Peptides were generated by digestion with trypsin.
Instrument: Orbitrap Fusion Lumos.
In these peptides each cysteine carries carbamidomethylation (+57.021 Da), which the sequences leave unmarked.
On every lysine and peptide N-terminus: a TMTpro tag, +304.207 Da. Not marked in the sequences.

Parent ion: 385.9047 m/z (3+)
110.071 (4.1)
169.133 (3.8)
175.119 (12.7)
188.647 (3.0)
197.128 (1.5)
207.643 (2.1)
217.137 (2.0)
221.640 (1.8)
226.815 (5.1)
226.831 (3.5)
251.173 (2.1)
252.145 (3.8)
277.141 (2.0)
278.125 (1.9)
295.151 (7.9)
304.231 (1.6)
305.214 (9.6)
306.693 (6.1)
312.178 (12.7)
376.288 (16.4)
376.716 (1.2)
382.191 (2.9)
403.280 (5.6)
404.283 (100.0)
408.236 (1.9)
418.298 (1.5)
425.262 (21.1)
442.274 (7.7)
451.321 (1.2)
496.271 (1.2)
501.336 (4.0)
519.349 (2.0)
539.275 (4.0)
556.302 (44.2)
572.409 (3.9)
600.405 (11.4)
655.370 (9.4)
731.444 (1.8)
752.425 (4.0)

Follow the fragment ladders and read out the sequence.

Precursor at m/z 385.9047 and 3+, hence neutral mass 1154.692 Da.

y series, read from the C-terminus, starting from water plus a proton (19.018):
y1 175.119: +156.101 = R
y2 312.178: +137.059 = H
y3 425.262: +113.084 = L/I
y4 556.302: +131.040 = M
y5 655.370: +99.068 = V
y6 752.425: +97.055 = P
Last y ion to MH+: 403.27 = V with the terminal +304.21

b series, N-terminal residue first, counted from a proton (1.007):
b1 404.283: +403.276 = V with the terminal +304.21
b2 501.336: +97.053 = P
b3 600.405: +99.069 = V
b4 731.444: +131.039 = M
Subtract the last b ion from the whole peptide (MH+, less water): 406.24 = a gap that this step does not resolve

The matched peptide reads VPVMIHR and has a calculated mass of 1154.692 Da. The steps do not tell L from I, so the letters chosen there are not shown by the ladders.

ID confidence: 99%
Interpreted peaks:
* 404.283 = b1
* 556.302 = y4
* 425.262 = y3
* 376.288 = a1
* 175.119 = y1
* 312.178 = y2
* 600.405 = b3
* 305.214 = whole tag
* 655.370 = y5
* 295.151 = y2-17
* 110.071 = H immonium
* 501.336 = b2
* 752.425 = y6
* 539.275 = y4-17
* 572.409 = a3
* 169.133 = PV-28 internal
* 382.191 = MIH internal
* 408.236 = y3-17
* 731.444 = b4
* 197.128 = PV internal
* 376.716 = y6^2+